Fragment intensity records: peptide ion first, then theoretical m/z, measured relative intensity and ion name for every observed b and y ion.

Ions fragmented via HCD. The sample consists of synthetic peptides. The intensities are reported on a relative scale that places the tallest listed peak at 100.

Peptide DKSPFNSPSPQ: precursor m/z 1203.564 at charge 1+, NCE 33
147.076 4 y1
244.129 100 y2
331.161 22 y3
428.214 53 y4
515.246 28 y5
575.282 9 b5
629.289 7 y6
689.325 25 b6
776.357 35 y7
873.410 53 y8
960.442 28 y9
1057.495 3 b10
1088.537 6 y10

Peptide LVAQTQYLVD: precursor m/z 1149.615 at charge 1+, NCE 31
213.160 74 b2
233.113 14 y2
284.197 29 b3
412.255 60 b4
513.303 54 b5
641.362 55 b6
804.425 100 b7
917.509 34 b8

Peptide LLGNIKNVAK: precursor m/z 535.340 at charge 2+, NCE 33
147.113 97 y1
218.150 25 y2
227.175 28 b2
284.197 7 b3
317.218 7 y3
393.745 7 y7^2
398.240 13 b4
422.256 52 y8^2
431.261 26 y4
478.798 49 y9^2
559.356 35 y5
672.440 11 y6
753.462 6 b7
786.483 11 y7
843.505 100 y8
852.530 7 b8

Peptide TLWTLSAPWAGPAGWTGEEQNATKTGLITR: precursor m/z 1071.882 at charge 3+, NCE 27
175.119 5 y1
215.139 8 b2
401.218 11 b3
502.266 8 b4
615.350 5 b5
660.404 5 y6
666.367 5 y12^2
702.382 5 b6
773.419 3 b7
931.474 5 y17^2
1015.519 14 y19^2
1044.029 27 y20^2
1079.548 16 y21^2
1172.588 5 y22^2
1221.114 100 y23^2
1256.633 19 y24^2
1300.149 19 y25^2
1356.691 5 y26^2
1407.214 3 y27^2
1517.792 3 y14
1618.839 3 y15

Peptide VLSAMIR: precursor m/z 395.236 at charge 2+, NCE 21
175.119 1 y1
213.160 23 b2
300.192 2 b3
345.702 2 y6^2
419.243 3 y3
490.281 6 y4
577.313 100 y5
690.397 12 y6

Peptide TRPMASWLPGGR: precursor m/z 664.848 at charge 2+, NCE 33
175.119 24 y1
232.140 2 y2
258.156 42 b2
289.162 2 y3
355.209 2 b3
386.215 25 y4
486.249 2 b4
499.299 8 y5
536.274 21 y10^2
614.324 7 y11^2
644.318 7 b6
685.378 9 y6
772.410 13 y7
830.398 12 b7
843.447 15 y8
943.482 28 b8
974.488 6 y9
1071.540 100 y10
1097.556 2 b10
1154.578 7 b11

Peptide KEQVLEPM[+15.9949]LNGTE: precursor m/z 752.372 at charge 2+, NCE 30
148.060 45 y1
249.108 21 y2
258.145 8 b2
306.130 10 y3
386.203 12 b3
412.729 6 b7^2
420.173 8 y4
485.272 24 b4
486.247 13 b8^2
533.257 7 y5
542.789 3 b9^2
598.356 44 b5
599.810 3 b10^2
628.321 13 b11^2
678.845 4 b12^2
680.292 1 y6
727.398 100 b6
777.345 59 y7
824.451 3 b7
906.387 5 y8
971.487 21 b8
1084.571 13 b9
1198.614 7 b10
1255.635 3 b11

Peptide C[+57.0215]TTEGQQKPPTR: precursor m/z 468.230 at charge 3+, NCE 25
175.119 2 y1
235.640 8 y4^2
262.086 17 b2
363.133 1 b3
373.219 5 y3
456.257 23 y8^2
470.272 45 y4
492.176 2 b4
520.778 21 y9^2
571.302 100 y10^2
598.367 6 y5
621.826 28 y11^2
677.256 1 b6
726.426 2 y6
805.315 3 b7

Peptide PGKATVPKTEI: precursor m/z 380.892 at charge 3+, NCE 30
132.102 16 y1
155.081 4 b2
228.134 6 b5^2
277.668 7 b6^2
283.176 25 b3
294.174 35 y5^2
354.214 18 b4
362.192 9 y3
390.242 2 b8^2
440.766 3 b9^2
455.261 13 b5
490.287 15 y4
505.287 4 b10^2
554.330 12 b6
587.340 100 y5
686.408 2 y6

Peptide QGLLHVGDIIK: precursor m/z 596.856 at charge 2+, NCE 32
147.113 100 y1
186.087 26 b2
260.197 43 y2
299.171 57 b3
373.281 30 y3
391.232 45 y7^2
410.719 6 b8^2
412.255 4 b4
447.774 15 y8^2
467.261 4 b9^2
488.308 4 y4
532.827 13 y10^2
545.329 55 y5
549.314 9 b5
644.398 51 y6
648.383 9 b6
705.404 2 b7
781.457 62 y7
820.431 9 b8
894.541 26 y8
933.515 17 b9
1007.625 6 y9
1046.599 6 b10
1064.646 6 y10

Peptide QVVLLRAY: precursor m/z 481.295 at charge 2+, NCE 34
182.081 5 y1
228.134 12 b2
253.118 2 y2
318.197 4 y5^2
327.203 3 b3
390.758 7 b7^2
409.219 22 y3
522.303 57 y4
553.371 2 b5
635.388 71 y5
734.456 100 y6
833.524 7 y7